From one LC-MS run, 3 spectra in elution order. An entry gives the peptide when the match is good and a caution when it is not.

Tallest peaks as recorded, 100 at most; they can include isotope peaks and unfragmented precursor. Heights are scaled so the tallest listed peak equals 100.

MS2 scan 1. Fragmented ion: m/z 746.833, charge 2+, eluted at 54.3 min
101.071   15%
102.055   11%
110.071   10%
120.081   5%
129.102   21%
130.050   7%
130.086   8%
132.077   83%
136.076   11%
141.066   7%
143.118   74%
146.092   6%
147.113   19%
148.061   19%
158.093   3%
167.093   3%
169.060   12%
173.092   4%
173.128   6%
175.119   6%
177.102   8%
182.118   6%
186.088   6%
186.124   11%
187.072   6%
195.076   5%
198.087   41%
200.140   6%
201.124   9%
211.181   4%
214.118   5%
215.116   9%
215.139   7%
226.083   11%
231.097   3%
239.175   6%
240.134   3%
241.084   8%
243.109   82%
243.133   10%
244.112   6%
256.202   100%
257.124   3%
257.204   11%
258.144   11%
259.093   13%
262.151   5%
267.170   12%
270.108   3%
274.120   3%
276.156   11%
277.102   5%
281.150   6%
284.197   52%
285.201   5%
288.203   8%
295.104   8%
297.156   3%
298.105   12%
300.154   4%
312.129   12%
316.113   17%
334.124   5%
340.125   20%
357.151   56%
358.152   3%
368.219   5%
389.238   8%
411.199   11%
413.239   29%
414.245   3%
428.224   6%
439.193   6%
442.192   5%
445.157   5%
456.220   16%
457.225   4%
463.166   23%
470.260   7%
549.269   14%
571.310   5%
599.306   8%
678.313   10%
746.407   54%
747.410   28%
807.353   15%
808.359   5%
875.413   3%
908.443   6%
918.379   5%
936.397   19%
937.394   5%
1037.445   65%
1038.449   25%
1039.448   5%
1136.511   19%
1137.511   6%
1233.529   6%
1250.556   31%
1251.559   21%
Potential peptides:
* (+57.02)-GQNVTEEEC(+57.02)LEK 55%
* anything else 45%
Precursor neutral mass: 1491.651 Da
Ion assignments: Q immonium (101.071), E immonium (102.055), y1-H2O (129.102), y1-NH3 (130.086), y1 (147.113), a2 (215.116), b2-NH3 (226.083), b2 (243.109), b2 M+1 (244.112), y2-H2O (258.144), y2 (276.156), b3-NH3 (340.125), b3 (357.151), b3 M+1 (358.152), y3 (389.238), a4 (428.224), b4-NH3 (439.193), b4 (456.220), b4 M+1 (457.225), y4 (549.269), y5 (678.313), y6 (807.353), y6 M+1 (808.359), y7-H2O (918.379), y7 (936.397), y7 M+1 (937.394), y8 (1037.445), y8 M+1 (1038.449), y8 M+2 (1039.448), y9 (1136.511), y9 M+1 (1137.511), y10-NH3 (1233.529), y10 (1250.556), y10 M+1 (1251.559)

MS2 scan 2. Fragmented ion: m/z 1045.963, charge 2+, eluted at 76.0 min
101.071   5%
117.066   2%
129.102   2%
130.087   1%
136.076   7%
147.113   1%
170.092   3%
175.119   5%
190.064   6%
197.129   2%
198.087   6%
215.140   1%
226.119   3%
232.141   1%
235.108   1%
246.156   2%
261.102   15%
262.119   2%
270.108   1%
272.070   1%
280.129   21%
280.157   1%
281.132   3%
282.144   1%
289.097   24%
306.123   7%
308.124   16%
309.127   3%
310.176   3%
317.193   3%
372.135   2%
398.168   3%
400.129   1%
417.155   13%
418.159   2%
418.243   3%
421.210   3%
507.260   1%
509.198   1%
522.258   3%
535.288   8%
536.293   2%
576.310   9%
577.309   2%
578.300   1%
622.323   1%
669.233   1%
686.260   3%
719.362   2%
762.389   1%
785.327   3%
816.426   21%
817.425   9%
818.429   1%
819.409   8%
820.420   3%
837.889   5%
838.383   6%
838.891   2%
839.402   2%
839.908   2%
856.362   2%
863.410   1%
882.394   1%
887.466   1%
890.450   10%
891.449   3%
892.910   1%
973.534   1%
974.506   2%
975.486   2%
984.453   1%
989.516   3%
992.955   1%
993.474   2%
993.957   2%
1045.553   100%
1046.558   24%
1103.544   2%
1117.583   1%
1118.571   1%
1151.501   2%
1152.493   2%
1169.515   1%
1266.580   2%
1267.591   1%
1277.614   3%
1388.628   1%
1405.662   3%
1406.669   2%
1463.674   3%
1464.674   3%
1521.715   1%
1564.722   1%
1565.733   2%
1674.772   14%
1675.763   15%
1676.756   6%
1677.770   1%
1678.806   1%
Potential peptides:
* (+57.02)-C(+57.02)AQPGDQC(+57.02)QVAGWGTTAAR 55%
* anything else 45%
Precursor neutral mass: 2089.911 Da
Ion assignments: Q immonium (101.071), y1 (175.119), a1 (190.064), int(QP) (226.119), y2 (246.156), a2 (261.102), int(PGD) (270.108), b2 (289.097), y3 (317.193), int(QPGD) (398.168), b3-NH3 (400.129), b3 (417.155), b3 M+1 (418.159), y4 (418.243), y6 (576.310), y6 M+1 (577.309), b6-NH3 (669.233), b6 (686.260), y7 (762.389), y8 (819.409), y8 M+1 (820.420), y16²⁺ (837.889), y16²⁺ M+1 (838.383), y16²⁺ M+2 (838.891), y9 (890.450), y9 M+1 (891.449), y17-H2O²⁺ (892.910), y10 (989.516), y11 (1117.583), y12 (1277.614), y13-NH3 (1388.628), y13 (1405.662), y13 M+1 (1406.669), y16 (1674.772), y16 M+1 (1675.763), y16 M+2 (1676.756), y16 M+3 (1677.770)

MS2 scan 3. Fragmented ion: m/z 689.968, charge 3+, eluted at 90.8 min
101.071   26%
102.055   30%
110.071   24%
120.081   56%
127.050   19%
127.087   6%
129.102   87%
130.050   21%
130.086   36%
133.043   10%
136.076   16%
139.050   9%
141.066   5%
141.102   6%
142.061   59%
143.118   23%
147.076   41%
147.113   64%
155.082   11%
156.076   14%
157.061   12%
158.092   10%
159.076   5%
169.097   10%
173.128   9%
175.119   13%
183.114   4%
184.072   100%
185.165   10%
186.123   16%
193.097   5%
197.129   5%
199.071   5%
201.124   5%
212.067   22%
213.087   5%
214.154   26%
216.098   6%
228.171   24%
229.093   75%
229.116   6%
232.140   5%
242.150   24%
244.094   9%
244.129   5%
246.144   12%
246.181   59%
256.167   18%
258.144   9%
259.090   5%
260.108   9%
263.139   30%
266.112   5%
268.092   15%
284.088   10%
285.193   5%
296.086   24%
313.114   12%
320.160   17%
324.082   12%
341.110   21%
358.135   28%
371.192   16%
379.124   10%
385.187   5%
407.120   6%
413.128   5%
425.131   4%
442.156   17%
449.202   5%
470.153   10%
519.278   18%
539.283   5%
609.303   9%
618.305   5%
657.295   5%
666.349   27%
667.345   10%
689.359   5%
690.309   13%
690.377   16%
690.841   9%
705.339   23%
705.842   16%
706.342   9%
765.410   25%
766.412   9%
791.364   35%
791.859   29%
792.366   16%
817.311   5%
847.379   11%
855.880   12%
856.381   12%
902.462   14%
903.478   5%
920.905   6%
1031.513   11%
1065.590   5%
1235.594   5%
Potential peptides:
* (+57.02)-GNEEGDSSGFEHVFSGEVK 70%
* anything else 30%
Precursor neutral mass: 2066.882 Da
Ion assignments: E immonium (102.055), H immonium (110.071), F immonium (120.081), y1-H2O (129.102), y1-NH3 (130.086), y1 (147.113), b2-NH3 (212.067), y2-H2O (228.171), b2 (229.093), y2 (246.181), b3-NH3 (341.110), b3 (358.135), b4-NH3 (470.153), y5 (519.278), y11-H2O²⁺ (609.303), y11²⁺ (618.305), y6 (666.349), y13²⁺ (705.339), y13²⁺ M+1 (705.842), y13²⁺ M+2 (706.342), y7 (765.410), y7 M+1 (766.412), y15²⁺ (791.364), y15²⁺ M+1 (791.859), y15²⁺ M+2 (792.366), y16-NH3²⁺ (847.379), y16²⁺ (855.880), y16²⁺ M+1 (856.381), y8 (902.462), y9 (1031.513), y11 (1235.594)

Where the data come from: The biological material was derived from Homo sapiens. Experimental condition: material: skin stratum corneum (tape strip); clinical group: actinic keratosis lesion. The digestion used trypsin. How were the spectra acquired? On Q Exactive, using HCD.